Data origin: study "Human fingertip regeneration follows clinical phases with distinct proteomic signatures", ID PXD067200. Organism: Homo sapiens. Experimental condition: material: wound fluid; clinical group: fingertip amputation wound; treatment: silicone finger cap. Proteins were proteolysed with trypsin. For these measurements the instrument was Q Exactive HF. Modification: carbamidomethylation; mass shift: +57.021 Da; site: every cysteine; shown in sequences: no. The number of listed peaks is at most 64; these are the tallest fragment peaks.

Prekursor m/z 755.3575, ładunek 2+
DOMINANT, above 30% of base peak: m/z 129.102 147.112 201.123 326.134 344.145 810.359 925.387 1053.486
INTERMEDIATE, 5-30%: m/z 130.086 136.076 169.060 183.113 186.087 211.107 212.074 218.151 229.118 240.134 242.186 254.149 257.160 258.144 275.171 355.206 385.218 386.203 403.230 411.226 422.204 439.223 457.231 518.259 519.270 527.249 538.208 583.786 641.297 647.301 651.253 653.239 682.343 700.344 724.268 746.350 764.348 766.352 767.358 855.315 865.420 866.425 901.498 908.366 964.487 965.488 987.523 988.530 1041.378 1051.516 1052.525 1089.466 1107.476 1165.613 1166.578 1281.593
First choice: EVDLKDYEDQQK - secure
Precursor error: +0.6 ppm; Matched intensity: 70%; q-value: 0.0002; From protein: Fibrinogen alpha chain (FGA, P02671); Protein's organism: Homo sapiens
Interpreted peaks: y1-H2O = 129.102 | y1-NH3 = 130.086 | Y immonium = 136.076 | y1 = 147.112 | a2 = 201.123 | b2-H2O = 211.107 | b2 = 229.118 | internal-LK = 242.186 | y2-H2O = 257.160 | y2-NH3 = 258.144 | y2 = 275.171 | b3-H2O = 326.134 | b3 = 344.145 | y3-H2O = 385.218 | y3-NH3 = 386.203 | y3 = 403.230 | b4-H2O = 439.223 | b4 = 457.231 | y4 = 518.259 | y8^2 = 527.249 | y9^2 = 583.786 | y10^2 = 641.297 | y5 = 647.301 | b6-H2O = 682.343 | b6 = 700.344 | prec-H2O^2 = 746.350 | y6 = 810.359 | y7-NH3 = 908.366 | y7 = 925.387 | y8 = 1053.486 | b9-H2O = 1089.466 | b9 = 1107.476 | y9 = 1166.578 | y10 = 1281.593
Probable co-eluting peptide: GQGTLSVVTM[Oxidation]YHAK (2+, m/z 754.38): b2 = 186.087 | y2 = 218.151 | y3 = 355.206 | y6 = 766.352 | y7 = 865.420 | y8 = 964.487 | y9 = 1051.516